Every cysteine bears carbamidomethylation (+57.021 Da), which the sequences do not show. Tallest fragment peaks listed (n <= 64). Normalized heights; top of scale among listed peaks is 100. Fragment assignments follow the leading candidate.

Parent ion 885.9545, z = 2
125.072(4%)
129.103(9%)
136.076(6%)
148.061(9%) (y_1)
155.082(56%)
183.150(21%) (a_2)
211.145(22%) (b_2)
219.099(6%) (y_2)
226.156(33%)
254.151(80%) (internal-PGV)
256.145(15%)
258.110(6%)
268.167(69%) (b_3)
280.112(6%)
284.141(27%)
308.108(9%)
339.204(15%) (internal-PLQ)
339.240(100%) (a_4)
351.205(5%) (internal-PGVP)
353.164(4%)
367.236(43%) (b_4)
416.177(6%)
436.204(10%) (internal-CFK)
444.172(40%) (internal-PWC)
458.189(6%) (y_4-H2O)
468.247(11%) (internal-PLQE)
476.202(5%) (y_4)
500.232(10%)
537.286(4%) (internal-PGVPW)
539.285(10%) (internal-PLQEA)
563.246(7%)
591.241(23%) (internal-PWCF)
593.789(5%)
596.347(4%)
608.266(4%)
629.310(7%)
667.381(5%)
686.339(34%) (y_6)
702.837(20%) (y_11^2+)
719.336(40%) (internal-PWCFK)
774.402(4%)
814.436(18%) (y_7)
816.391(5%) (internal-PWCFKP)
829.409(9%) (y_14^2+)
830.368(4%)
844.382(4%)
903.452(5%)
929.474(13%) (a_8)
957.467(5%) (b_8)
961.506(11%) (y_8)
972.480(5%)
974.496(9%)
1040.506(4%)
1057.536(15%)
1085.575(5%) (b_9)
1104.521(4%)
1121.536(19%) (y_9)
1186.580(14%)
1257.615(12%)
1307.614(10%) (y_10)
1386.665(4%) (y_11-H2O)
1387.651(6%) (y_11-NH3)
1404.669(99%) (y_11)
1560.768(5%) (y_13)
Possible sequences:
* IPGVPWCFKPLQEAE [99%]
PTMs: only the fixed ones
Chemical formula: C83H123N19O22S
Calculated monoisotopic mass: 1769.8811 Da
Protein match: Trefoil factor 3 (TFF3, Q07654)
Position in protein: 63-77
Observed mass: 1769.894 Da
Order not fixed by the main ion series: P10-L11, Q12-E13

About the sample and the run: Organism(s): Homo sapiens. Experimental condition: material: colon mucosa biopsy (sigmoid); clinical group: healthy control; method: nanoLC C18, Q Exactive Plus, positive DDA, label-free. Fragment ions were generated by HCD.